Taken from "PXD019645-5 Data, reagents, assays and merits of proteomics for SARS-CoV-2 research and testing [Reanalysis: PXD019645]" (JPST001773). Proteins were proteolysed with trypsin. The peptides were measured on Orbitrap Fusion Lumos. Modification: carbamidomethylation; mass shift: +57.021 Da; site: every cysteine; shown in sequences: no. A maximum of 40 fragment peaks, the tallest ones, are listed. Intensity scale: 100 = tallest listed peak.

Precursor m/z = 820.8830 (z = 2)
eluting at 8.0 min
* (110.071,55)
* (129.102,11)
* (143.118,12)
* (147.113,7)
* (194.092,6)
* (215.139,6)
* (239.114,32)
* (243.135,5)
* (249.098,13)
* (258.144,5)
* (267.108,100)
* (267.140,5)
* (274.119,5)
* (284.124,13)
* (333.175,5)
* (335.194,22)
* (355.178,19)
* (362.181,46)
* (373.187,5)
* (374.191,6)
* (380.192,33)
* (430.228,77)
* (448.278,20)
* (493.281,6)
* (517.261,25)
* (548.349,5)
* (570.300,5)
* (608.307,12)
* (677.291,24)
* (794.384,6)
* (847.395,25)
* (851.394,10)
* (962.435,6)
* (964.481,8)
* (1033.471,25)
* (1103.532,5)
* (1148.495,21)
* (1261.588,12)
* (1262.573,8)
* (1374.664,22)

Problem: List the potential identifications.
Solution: HEILDADGICSPGEK
Confidence: 99%
Lower-ranked matches: none

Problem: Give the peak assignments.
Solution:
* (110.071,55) imm(H)
* (129.102,11) y1-H2O
* (143.118,12) unassigned
* (147.113,7) y1
* (194.092,6) unassigned
* (215.139,6) int EI-CO
* (239.114,32) a2
* (243.135,5) int EI
* (249.098,13) b2-H2O
* (258.144,5) y2-H2O
* (267.108,100) b2
* (267.140,5) unassigned
* (274.119,5) unassigned
* (284.124,13) int PGE
* (333.175,5) y3
* (335.194,22) unassigned
* (355.178,19) unassigned
* (362.181,46) b3-H2O
* (373.187,5) unassigned
* (374.191,6) unassigned
* (380.192,33) b3
* (430.228,77) y4
* (448.278,20) unassigned
* (493.281,6) b4
* (517.261,25) y5
* (548.349,5) unassigned
* (570.300,5) unassigned
* (608.307,12) b5
* (677.291,24) y6
* (794.384,6) b7
* (847.395,25) y8
* (851.394,10) b8
* (962.435,6) y9
* (964.481,8) b9
* (1033.471,25) y10
* (1103.532,5) unassigned
* (1148.495,21) y11
* (1261.588,12) y12
* (1262.573,8) unassigned
* (1374.664,22) y13

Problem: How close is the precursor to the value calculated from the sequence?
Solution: Taking 820.8829 as the calculated m/z, the error equals +0.2 ppm.

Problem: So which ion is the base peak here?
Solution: The m/z 267.108 peak is b2, meaning the first 2 residues (HE), charge 1+.

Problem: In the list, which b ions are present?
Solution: b2, b3, b4, b5, b7, b8 and b9.